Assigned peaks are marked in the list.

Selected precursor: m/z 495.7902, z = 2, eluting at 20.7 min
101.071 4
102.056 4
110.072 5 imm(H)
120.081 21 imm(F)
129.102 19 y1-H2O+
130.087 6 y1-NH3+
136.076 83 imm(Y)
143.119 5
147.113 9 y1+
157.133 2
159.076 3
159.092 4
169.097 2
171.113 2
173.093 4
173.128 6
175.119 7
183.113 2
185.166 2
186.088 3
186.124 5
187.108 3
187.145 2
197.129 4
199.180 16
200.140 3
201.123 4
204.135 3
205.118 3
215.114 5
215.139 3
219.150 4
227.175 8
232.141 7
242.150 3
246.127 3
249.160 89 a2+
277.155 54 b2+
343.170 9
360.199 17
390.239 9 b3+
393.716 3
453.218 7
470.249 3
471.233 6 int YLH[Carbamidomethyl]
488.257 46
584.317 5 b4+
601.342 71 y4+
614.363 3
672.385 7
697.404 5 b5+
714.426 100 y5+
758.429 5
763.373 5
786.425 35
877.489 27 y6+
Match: LYLH[Carbamidomethyl]LFK (75%)
Measured neutral mass: 989.566 Da

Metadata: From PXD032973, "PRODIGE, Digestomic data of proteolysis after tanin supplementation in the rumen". This sample is of Medicago x varia origin. Enzymatic digestion was performed using trypsin.